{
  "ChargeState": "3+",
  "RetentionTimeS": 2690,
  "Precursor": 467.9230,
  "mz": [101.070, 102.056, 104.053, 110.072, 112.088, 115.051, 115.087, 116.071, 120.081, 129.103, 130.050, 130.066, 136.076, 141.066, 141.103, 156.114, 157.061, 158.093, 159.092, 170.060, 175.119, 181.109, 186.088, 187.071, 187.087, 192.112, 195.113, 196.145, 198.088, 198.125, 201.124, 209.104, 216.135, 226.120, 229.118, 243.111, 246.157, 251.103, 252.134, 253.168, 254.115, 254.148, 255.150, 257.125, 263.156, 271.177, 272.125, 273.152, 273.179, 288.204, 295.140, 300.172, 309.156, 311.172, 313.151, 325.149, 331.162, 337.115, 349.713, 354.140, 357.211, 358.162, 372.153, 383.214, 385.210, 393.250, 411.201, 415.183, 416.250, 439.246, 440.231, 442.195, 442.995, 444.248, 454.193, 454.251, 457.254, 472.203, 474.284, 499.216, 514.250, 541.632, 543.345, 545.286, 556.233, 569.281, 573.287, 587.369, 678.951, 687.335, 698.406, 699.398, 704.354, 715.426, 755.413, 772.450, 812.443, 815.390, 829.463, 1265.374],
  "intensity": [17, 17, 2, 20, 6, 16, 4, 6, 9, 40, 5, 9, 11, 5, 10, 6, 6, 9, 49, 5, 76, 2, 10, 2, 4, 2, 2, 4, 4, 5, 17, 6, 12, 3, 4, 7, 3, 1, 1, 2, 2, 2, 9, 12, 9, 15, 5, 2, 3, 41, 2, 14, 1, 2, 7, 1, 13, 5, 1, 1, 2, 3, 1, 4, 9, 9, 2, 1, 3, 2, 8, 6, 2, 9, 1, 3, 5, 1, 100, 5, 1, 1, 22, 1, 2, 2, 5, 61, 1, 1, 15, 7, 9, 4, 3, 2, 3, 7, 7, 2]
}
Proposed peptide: SKDLEGGQLWLR (99%)
Formula: C62H100N18O19
Calculated mass: 1400.7412 Da
Precursor error: +4.2 ppm
Protein: Lipoprotein (FUT82_13800, A0A0B7GT51)
Position in protein: 73-84
Neutral mass: 1400.747 Da
Residues whose order the peaks leave open: S1-K2
Ions assigned: 102.06 -> imm(E) | 112.09 -> imm(R-NH3) | 115.05 -> GG internal | 158.09 -> y1-NH3+ | 159.09 -> imm(W) | 175.12 -> y1+ | 186.09 -> GQ internal | 187.07 -> EG internal | 198.13 -> b2-H2O+ | 201.12 -> DL-CO internal | 216.14 -> b2+ | 229.12 -> DL internal | 243.11 -> GGQ internal | 271.18 -> y2-NH3+ | 288.20 -> y2+ | 300.17 -> LW internal | 313.15 -> b3-H2O+ | 331.16 -> b3+ | 358.16 -> DLE internal | 372.15 -> EGGQ internal | 415.18 -> DLEG internal | 416.25 -> a4+ | 444.25 -> b4+ | 457.25 -> y3-NH3+ | 474.28 -> y3+ | 573.29 -> b5+ | 587.37 -> y4+ | 687.34 -> b7+ | 698.41 -> y5-NH3+ | 715.43 -> y5+ | 772.45 -> y6+ | 812.44 -> y7-NH3+ | 815.39 -> b8+ | 829.46 -> y7+

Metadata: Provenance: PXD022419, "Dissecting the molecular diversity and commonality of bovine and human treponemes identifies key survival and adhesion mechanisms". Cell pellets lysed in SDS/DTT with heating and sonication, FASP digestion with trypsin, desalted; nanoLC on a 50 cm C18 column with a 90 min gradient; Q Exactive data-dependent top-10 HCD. Sample details: material: cell pellet. Digest: trypsin. Data were collected on Q Exactive.